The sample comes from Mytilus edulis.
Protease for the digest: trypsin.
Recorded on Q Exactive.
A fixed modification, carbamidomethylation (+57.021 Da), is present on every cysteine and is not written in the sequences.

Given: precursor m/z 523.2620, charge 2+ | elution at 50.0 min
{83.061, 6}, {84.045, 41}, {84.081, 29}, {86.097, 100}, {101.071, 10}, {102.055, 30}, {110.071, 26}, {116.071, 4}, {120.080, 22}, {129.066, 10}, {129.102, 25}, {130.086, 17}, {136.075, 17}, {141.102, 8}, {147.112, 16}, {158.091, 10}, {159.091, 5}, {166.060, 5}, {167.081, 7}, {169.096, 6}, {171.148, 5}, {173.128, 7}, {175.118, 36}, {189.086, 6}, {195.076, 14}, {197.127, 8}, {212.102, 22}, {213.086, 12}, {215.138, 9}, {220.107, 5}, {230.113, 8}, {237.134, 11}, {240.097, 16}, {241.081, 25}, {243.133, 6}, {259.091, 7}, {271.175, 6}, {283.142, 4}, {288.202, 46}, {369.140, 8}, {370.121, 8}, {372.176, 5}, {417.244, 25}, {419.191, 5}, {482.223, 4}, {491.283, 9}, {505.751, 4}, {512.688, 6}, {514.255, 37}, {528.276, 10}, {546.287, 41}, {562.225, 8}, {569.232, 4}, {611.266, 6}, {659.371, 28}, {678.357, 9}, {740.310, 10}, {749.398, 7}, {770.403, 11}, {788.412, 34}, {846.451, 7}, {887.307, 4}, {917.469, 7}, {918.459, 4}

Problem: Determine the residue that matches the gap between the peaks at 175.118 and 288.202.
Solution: The gap equals 113.084 and corresponds to leucine or isoleucine (L/I), which has a residue mass of 113.084.

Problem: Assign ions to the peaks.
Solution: Imm-L/I (86.097), y2 (288.202), y4 (546.287), Imm-E-H2O (84.045), parent-H2O++ (514.255), y1 (175.118), y6 (788.412), Imm-E (102.055), y5 (659.371), b2-NH3 (241.081), y3 (417.244), b2-H2O (240.097), y6-H2O (770.403), b6-H2O (740.310), y1-NH3 (158.091), y4-H2O (528.276), a1 (101.071), EL-CO internal (215.138), a2 (230.113), b3-H2O (369.140), b3-NH3 (370.121), EE internal (259.091), y2-NH3 (271.175), b5-H2O (611.266), EL internal (243.133), EEL internal (372.176), b4-H2O (482.223)

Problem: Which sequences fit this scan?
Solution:
1) QEELEEIR (prob. 99%)

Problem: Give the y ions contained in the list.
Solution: y1, y2, y3, y4, y5 and y6.

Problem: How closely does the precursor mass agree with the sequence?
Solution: The computed m/z is 523.2617; the error is therefore +0.7 ppm.